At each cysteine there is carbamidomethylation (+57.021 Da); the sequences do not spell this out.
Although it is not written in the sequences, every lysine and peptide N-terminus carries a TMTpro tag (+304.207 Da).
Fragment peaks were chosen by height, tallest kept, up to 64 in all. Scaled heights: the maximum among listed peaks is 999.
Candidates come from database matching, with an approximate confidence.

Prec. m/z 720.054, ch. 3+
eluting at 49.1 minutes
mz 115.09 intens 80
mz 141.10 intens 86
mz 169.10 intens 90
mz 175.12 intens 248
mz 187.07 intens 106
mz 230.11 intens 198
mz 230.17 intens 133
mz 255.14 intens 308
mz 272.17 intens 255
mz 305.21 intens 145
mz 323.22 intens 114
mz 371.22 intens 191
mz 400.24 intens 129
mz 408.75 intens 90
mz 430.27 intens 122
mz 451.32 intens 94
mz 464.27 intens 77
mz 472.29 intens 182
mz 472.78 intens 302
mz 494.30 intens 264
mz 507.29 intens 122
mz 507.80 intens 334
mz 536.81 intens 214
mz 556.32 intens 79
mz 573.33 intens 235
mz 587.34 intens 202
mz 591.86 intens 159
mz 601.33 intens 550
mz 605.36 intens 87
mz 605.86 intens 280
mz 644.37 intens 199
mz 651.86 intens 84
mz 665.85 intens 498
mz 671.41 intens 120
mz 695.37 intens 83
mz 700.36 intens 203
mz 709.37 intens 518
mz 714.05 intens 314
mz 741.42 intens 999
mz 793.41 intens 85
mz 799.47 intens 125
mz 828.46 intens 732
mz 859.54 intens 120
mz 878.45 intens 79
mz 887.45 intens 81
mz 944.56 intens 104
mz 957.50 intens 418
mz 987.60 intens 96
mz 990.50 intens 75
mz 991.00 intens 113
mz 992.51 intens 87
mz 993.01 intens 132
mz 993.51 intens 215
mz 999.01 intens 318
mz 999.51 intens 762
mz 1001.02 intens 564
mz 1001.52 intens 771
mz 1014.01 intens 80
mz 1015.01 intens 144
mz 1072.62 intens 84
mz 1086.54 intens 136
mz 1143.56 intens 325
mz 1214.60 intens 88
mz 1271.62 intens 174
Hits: {"RGLGAGAGAGEESPATSLPR": "99%"}
Monoisotopic mass: 2157.1463 Da; From protein: Membrane-associated progesterone receptor component 2 (PGRMC2, O15173); Taxon: Homo sapiens; Precursor neutral mass: 2157.140 Da
Matched peaks:
mz 115.09 intens 80 (?)
mz 141.10 intens 86 (internal-PA-CO)
mz 169.10 intens 90 (internal-PA)
mz 175.12 intens 248 (y1)
mz 187.07 intens 106 (internal-GE)
mz 230.11 intens 198 (?)
mz 230.17 intens 133 (?)
mz 255.14 intens 308 (y2-NH3)
mz 272.17 intens 255 (y2)
mz 305.21 intens 145 (cleaved tag)
mz 323.22 intens 114 (?)
mz 371.22 intens 191 (y7²⁺)
mz 400.24 intens 129 (b6-NH3²⁺)
mz 408.75 intens 90 (b6²⁺)
mz 430.27 intens 122 (?)
mz 451.32 intens 94 (?)
mz 464.27 intens 77 (b8-NH3²⁺)
mz 472.29 intens 182 (y4)
mz 472.78 intens 302 (b8²⁺)
mz 494.30 intens 264 (?)
mz 507.29 intens 122 (?)
mz 507.80 intens 334 (?)
mz 536.81 intens 214 (b10²⁺)
mz 556.32 intens 79 (?)
mz 573.33 intens 235 (y5)
mz 587.34 intens 202 (?)
mz 591.86 intens 159 (?)
mz 601.33 intens 550 (b11²⁺)
mz 605.36 intens 87 (?)
mz 605.86 intens 280 (?)
mz 644.37 intens 199 (y6)
mz 651.86 intens 84 (?)
mz 665.85 intens 498 (b12²⁺)
mz 671.41 intens 120 (b4-NH3)
mz 695.37 intens 83 (?)
mz 700.36 intens 203 (b13-H2O²⁺)
mz 709.37 intens 518 (b13²⁺)
mz 714.05 intens 314 (p-H2O³⁺)
mz 741.42 intens 999 (y7)
mz 793.41 intens 85 (b15²⁺)
mz 799.47 intens 125 (b6-NH3)
mz 828.46 intens 732 (y8)
mz 859.54 intens 120 (?)
mz 878.45 intens 79 (b17-H2O²⁺)
mz 887.45 intens 81 (b17²⁺)
mz 944.56 intens 104 (b8)
mz 957.50 intens 418 (y9)
mz 987.60 intens 96 (?)
mz 990.50 intens 75 (?)
mz 991.00 intens 113 (?)
mz 992.51 intens 87 (?)
mz 993.01 intens 132 (?)
mz 993.51 intens 215 (?)
mz 999.01 intens 318 (?)
mz 999.51 intens 762 (?)
mz 1001.02 intens 564 (?)
mz 1001.52 intens 771 (?)
mz 1014.01 intens 80 (?)
mz 1015.01 intens 144 (?)
mz 1072.62 intens 84 (b10)
mz 1086.54 intens 136 (y10)
mz 1143.56 intens 325 (y11)
mz 1214.60 intens 88 (y12)
mz 1271.62 intens 174 (y13)

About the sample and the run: The sample material stems from Homo sapiens. Cleaved with trypsin. MS/MS on Orbitrap Exploris 480, fragmentation by HCD.